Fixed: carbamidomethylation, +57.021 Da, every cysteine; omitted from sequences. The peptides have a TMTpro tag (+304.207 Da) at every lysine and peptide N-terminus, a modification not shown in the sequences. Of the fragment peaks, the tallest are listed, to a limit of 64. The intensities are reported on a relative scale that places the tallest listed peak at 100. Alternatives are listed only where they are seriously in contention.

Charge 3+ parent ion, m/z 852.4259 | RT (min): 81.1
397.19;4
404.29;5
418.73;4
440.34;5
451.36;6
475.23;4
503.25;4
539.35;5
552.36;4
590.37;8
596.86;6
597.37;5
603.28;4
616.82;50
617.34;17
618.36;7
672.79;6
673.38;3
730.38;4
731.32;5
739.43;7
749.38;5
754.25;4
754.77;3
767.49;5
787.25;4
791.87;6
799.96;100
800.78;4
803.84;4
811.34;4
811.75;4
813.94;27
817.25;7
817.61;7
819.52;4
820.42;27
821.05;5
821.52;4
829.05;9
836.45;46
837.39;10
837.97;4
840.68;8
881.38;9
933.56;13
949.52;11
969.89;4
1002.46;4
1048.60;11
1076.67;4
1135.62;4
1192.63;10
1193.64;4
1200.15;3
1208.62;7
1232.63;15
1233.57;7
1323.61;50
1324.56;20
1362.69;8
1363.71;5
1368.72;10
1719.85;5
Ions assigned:
440.34,y4
539.35,y5 +V
739.43,y7 +AE
836.45,y8 +P
418.73,y8++
949.52,y9 +L
1135.62,y11 +GE
1232.63,y12 +P
616.82,y12++
1076.67,y20++
404.29,b1 +V
749.38,b4 +VDM
820.42,b5 +A
933.56,b6 +L
1048.60,b7 +D
1208.62,b8 +C
1323.61,b9 +D
1719.85,b13
730.38,b11-H2O++
590.37,a3
837.39,y8 13C
1233.57,y12 13C
1324.56,b9 13C
Proposed sequence: VVDMALDCDPGELPAEVAGHR, probability 99%
Formula: C102[13C]7H176N28[15N]2O36S2 | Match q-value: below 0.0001 | Source protein: Nicotinate-nucleotide--dimethylbenzimidazole phosphoribosyltransferase (cobT, A0A291Q6R8) | Protein's organism: Streptomyces formicae | Order not shown by the fragments: V2-M4, G11-E12, A15-E16, A18-R21

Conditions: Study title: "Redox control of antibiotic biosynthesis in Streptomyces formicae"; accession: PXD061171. Source species: Streptomyces formicae. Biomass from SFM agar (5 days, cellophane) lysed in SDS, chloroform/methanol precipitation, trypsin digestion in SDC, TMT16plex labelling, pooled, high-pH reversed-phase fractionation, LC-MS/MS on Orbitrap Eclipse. Experimental condition: material: whole-cell biomass; medium: SFM agar; time: 5 days growth. The proteins underwent trypsin digestion. The mass spectrometer used was Orbitrap Eclipse, with CID as the fragmentation method. Expect fragment mass errors of up to 0.5 m/z.